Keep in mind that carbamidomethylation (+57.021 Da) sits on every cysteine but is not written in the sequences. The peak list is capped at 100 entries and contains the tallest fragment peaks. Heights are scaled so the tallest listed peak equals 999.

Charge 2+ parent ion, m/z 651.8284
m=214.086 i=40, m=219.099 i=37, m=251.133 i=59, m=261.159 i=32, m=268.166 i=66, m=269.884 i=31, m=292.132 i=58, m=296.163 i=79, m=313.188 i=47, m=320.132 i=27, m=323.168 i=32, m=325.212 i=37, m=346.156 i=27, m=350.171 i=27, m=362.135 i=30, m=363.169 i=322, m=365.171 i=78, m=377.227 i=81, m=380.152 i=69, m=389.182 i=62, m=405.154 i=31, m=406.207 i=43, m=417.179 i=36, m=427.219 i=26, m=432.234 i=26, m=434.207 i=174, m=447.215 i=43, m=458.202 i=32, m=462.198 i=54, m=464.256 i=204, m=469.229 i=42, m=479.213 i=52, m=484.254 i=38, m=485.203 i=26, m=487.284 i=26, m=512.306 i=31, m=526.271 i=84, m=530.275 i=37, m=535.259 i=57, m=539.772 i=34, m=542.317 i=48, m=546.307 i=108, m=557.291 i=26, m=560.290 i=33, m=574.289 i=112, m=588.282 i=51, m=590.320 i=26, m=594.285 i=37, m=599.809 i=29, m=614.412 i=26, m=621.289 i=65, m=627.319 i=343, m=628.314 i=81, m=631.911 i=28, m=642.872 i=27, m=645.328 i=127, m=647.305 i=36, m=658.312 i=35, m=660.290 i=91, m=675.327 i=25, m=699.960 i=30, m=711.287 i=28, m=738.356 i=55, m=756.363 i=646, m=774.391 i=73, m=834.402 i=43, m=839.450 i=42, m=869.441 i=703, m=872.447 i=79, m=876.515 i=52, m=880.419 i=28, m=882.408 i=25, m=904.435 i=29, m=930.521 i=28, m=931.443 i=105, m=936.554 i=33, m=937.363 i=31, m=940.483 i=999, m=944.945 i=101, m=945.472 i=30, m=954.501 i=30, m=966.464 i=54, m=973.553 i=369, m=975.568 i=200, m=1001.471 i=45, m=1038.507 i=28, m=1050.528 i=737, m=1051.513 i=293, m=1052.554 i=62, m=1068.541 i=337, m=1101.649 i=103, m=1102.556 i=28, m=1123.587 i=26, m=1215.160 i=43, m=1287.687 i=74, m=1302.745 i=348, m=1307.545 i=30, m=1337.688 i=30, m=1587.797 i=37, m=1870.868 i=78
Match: AYQAIEYSVMK, firm
Mods: none; Molecular formula: C59H91N13O18S; Calculated mass: 1301.6326 Da; Mass error: +7.4 ppm; Share of listed intensity explained: 53%; Backbone bonds with an ion: 7 of 10; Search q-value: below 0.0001; Source protein: MFS transporter, DHA2 family, multidrug resistance protein (SAMN05444388_102478, A0A1M6WX80)
Interpreted peaks: y8 = 940.483 | y9-18 = 1050.528 | y7 = 869.441 | y6 = 756.363 | y5 = 627.319 | y9 = 1068.541 | b3 = 363.169 | y9-17 = 1051.513 | y4 = 464.256 | b4 = 434.207 | y3 = 377.227 | int YQ = 292.132 | y6-18 = 738.356 | int EYSV = 479.213 | int QAI = 313.188 | a4 = 406.207 | b4-17 = 417.179 | b6-18 = 658.312 | int YSV = 350.171

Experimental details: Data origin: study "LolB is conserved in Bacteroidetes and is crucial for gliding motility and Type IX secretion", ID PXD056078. The sample originates from Flavobacterium johnsoniae. Peptides were generated by digestion with trypsin. Instrument for these spectra: timsTOF Pro.